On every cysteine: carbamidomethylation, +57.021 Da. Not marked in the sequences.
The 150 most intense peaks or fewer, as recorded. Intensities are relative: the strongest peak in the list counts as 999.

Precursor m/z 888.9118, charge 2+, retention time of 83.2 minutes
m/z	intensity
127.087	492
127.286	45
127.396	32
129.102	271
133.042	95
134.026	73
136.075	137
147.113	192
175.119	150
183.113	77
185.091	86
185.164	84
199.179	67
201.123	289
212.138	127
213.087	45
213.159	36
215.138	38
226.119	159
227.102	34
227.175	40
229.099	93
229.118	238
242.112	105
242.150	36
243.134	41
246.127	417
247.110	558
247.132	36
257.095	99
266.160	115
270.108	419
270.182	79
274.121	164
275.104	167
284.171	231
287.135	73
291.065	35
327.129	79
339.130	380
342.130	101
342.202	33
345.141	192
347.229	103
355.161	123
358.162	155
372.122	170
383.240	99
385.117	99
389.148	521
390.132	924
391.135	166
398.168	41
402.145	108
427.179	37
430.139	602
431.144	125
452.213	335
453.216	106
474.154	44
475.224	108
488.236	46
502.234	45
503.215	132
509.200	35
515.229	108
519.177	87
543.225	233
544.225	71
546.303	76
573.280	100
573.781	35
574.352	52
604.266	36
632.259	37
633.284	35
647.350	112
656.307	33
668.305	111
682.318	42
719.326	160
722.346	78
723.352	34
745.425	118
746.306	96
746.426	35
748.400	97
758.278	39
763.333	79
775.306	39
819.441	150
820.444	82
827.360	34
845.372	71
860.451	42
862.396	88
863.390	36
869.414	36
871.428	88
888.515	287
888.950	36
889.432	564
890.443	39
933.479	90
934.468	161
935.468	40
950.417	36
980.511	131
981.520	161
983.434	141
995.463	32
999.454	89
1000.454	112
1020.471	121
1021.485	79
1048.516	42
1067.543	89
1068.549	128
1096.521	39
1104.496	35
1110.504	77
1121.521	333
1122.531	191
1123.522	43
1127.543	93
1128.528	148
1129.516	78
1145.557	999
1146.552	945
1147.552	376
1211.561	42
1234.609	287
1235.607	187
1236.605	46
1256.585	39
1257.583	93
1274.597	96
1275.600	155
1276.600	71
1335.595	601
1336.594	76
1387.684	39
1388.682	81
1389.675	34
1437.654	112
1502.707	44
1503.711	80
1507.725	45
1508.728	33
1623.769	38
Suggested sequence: CIDLEPDNATTYVHK with an M+1 precursor
Assignment confidence: very weak
Next best: -
Peak labels:
129.10 → y1-H2O
133.04 → a1
136.08 → immonium Y
147.11 → y1
246.13 → a2
247.13 → a2 iso1
266.16 → y2-H2O
274.12 → b2
284.17 → y2
287.14 → internal NAT
327.13 → internal PDN
342.13 → internal EPD
342.20 → internal IDL
358.16 → internal DLE
383.24 → y3
389.15 → b3
398.17 → internal PDNA
502.23 → b4
546.30 → y4
573.28 → y10++
573.78 → y10++ iso1
647.35 → y5
748.40 → y6
819.44 → y7
820.44 → y7 iso1
933.48 → y8
1048.52 → y9
1127.54 → y10-H2O
1128.53 → y10-NH3
1145.56 → y10
1146.55 → y10 iso1
1147.55 → y10 iso2
1256.59 → y11-H2O
1257.58 → y11-NH3
1274.60 → y11
1275.60 → y11 iso1
1276.60 → y11 iso2
1387.68 → y12
1388.68 → y12 iso1
1389.68 → y12 iso2
1502.71 → y13
1503.71 → y13 iso1

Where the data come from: The sample was obtained from Mus musculus. The peptides result from digestion with trypsin. The instrument was Q Exactive Plus, and the fragmentation method was HCD.